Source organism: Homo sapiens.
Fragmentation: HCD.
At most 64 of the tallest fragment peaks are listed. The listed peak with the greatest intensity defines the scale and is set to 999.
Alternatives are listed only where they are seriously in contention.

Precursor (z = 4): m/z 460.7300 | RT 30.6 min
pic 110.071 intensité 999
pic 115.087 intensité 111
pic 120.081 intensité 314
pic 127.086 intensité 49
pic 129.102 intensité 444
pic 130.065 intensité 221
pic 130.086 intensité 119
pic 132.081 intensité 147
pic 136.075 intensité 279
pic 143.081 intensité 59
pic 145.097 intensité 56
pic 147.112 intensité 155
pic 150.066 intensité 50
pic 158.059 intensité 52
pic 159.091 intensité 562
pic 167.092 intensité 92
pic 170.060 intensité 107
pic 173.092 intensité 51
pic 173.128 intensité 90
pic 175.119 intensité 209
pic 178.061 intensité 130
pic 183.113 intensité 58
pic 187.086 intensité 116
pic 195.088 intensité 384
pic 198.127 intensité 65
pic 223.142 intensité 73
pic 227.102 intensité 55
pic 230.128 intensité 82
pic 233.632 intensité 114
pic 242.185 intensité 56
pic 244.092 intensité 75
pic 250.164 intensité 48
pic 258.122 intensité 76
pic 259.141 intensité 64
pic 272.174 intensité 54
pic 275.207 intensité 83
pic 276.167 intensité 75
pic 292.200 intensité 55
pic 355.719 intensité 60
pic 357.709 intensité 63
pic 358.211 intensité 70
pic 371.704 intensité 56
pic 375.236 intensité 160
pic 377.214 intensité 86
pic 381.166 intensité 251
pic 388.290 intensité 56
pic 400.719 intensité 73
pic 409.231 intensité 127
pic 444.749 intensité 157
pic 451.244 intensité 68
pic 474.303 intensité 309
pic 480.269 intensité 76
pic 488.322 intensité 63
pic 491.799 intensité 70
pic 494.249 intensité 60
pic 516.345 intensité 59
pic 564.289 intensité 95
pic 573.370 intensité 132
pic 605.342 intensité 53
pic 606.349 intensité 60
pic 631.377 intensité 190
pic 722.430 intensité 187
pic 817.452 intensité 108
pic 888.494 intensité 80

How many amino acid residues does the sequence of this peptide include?
Length: 16 residues.

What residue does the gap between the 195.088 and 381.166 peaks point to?
The gap equals 186.078 and corresponds to tryptophan (W), which has a residue mass of 186.079.

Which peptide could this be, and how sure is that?
1. GHWLGDNTAAWDQLKK - 0.90

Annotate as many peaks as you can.
Imm-H = 110.07; AA-CO internal = 115.09; y1-H2O = 129.10; y1-NH3 = 130.09; AA internal = 143.08; TA-CO internal = 145.10; y1 = 147.11; Imm-W = 159.09; a2 = 167.09; TA internal = 173.09; b2 = 195.09; AW-CO internal = 230.13; LK internal = 242.19; DQ internal = 244.09; y4-NH3++ = 250.16; AW internal = 258.12; y2 = 275.21; b3 = 381.17; y3 = 388.29; y6-NH3++ = 400.72; y6++ = 409.23; y7++ = 444.75; y8++ = 480.27; b4 = 494.25; y4 = 516.35; y5 = 631.38; y6 = 817.45; y7 = 888.49